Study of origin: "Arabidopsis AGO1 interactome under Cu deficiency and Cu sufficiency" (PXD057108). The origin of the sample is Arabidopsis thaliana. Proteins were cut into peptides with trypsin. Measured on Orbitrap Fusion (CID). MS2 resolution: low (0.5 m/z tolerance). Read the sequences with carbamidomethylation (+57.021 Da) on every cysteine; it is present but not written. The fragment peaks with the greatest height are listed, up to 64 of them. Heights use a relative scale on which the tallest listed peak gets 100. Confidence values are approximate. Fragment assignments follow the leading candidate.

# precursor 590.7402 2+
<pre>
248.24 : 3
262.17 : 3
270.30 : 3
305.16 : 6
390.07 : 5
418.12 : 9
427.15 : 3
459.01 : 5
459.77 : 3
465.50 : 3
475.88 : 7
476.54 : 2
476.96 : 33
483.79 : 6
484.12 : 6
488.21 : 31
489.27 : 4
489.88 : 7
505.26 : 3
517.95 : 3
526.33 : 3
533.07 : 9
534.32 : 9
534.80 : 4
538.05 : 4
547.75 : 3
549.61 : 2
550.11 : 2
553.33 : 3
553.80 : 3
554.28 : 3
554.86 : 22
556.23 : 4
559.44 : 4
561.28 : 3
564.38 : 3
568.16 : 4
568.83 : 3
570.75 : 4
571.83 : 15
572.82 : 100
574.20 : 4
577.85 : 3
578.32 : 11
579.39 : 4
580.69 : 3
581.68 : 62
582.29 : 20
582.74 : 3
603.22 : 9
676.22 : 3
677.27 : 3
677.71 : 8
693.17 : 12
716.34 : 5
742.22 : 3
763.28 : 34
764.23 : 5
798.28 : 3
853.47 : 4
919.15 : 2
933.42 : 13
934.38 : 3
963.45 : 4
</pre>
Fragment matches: 262.17: y2 +SR, 488.21: y4 +PE, 603.22: y5 +D, 763.28: y6 +C, 933.42: y8 +GL, 305.16: b3 +CSG, 418.12: b4 +L, 578.32: b5 +C, 693.17: b6 +D, 390.07: a4, 581.68: prec-H2O 2+, 489.27: y4 M+1, 579.39: b5 M+1, 764.23: y6 M+1, 934.38: y8 M+1
Rank 1: CSGLCDPESR (firm)
Molecular formula: C44H73N15O19S2
Theoretical neutral mass: 1179.4649 Da
Mass error: +0.8 ppm
Explained intensity: 37%
Measured neutral mass: 1179.466 Da